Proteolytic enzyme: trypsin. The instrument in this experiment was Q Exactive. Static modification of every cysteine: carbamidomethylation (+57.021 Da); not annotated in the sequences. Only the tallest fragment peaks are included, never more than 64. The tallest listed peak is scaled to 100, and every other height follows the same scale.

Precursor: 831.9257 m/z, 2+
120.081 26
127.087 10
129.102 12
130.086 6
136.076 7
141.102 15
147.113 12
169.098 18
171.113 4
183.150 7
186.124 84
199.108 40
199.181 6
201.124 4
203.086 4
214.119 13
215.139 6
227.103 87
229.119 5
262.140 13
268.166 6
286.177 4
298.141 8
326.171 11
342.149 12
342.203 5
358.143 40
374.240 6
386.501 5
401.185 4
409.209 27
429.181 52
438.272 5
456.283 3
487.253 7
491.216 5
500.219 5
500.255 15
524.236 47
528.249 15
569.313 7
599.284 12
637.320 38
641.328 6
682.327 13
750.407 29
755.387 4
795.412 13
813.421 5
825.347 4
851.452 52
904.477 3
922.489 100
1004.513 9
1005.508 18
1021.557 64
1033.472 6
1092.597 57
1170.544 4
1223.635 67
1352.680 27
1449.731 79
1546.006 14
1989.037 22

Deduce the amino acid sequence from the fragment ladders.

At charge 2+, a precursor m/z of 831.9257 gives a neutral mass of 1661.837 Da.

y ladder, starting at 19.018 for water plus a proton, read from the C-terminus:
y1 147.113: +128.095 = K
y2 262.140: +115.027 = D
y3 409.209: +147.069 = F
y4 524.236: +115.027 = D
y5 637.320: +113.084 = L/I
y6 750.407: +113.087 = L/I
y7 851.452: +101.045 = T
y8 922.489: +71.037 = A
y9 1021.557: +99.068 = V
y10 1092.597: +71.040 = A
y11 1223.635: +131.038 = M
y12 1352.680: +129.045 = E
y13 1449.731: +97.051 = P
The last y ion falls 213.11 short of MH+, which corresponds to a gap, perhaps G + R, or N + V

Sequence with mass gaps: [213.11 Da]PEMAVATLLDFDK. L is written for L/I.

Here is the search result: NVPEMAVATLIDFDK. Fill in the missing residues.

NV accounts for the 213.11 gap (calc. 213.111).
Whole peptide: calculated 1661.833 Da, measured 1661.837.

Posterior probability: 0.99
Explained peaks:
| m/z | ion |
|---|---|
| 147.113 | y1 +K |
| 262.140 | y2 +D |
| 409.209 | y3 +F |
| 524.236 | y4 +D |
| 637.320 | y5 +I |
| 750.407 | y6 +L |
| 851.452 | y7 +T |
| 922.489 | y8 +A |
| 1021.557 | y9 +V |
| 1092.597 | y10 +A |
| 1223.635 | y11 +M |
| 1352.680 | y12 +E |
| 1449.731 | y13 +P |
| 214.119 | b2 +NV |
| 129.102 | y1-H2O |
| 130.086 | y1-NH3 |
| 904.477 | y8-H2O |
| 186.124 | a2 |
| 171.113 | internal AV |
| 199.108 | internal PE-CO |
| 201.124 | internal ID-CO |
| 203.086 | internal MA |
| 215.139 | internal TL |
| 227.103 | internal PE |
| 229.119 | internal ID |
| 268.166 | internal ATL-H2O |
| 286.177 | internal ATL |
| 326.171 | internal VPE |
| 342.203 | internal LID |
| 358.143 | internal PEM |
| 429.181 | internal PEMA |
| 491.216 | internal IDFD |
| 528.249 | internal PEMAV |
| 599.284 | internal PEMAVA |
| 120.081 | imm. F |